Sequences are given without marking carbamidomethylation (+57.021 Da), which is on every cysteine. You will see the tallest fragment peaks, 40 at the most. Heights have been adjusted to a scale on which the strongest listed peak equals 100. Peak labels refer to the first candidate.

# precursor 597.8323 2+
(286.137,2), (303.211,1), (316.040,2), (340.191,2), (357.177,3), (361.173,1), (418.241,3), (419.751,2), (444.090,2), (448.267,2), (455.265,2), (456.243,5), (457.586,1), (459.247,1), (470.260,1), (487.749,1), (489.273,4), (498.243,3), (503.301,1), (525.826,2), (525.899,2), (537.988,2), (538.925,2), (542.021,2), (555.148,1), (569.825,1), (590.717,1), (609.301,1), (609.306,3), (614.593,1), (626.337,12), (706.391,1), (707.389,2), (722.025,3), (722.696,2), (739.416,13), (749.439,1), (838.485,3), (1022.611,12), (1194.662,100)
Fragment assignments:
y2 +RK: 303.211
y3 +D: 418.241
y4 +A: 489.273
y5 +H: 626.337
y6 +I: 739.416
y7 +V: 838.485
y7(2+): 419.751
y8(2+) +A: 455.265
y9 +L: 1022.611
b3 +GDL: 286.137
b4 +A: 357.177
b5 +V: 456.243
b7 +IH: 706.391
y5-NH3: 609.306
y9-NH3(2+): 503.301
p: 1194.662
Assignment: GDLAVIHADRK
Conf.: 99%
Modified residues: none | Elemental formula: C51H87N17O16 | Calculated mass: 1193.6517 Da | Error: -1.4 ppm | Matched intensity: 81% | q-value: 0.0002 | From protein: TonB-dependent outer membrane channel HutA (hutA, A0A0H3CA06) | Protein's organism: Caulobacter vibrioides | Termini: one end was not made by the enzyme | Order taken from the database: G1-D2, R10-K11

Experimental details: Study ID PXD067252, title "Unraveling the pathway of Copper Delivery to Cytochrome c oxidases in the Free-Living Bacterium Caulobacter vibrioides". Organism(s): Caulobacter vibrioides NA1000. Sample conditions: strain: NA1000; material: whole cells. The digest was prepared with trypsin. Data acquired on timsTOF Pro.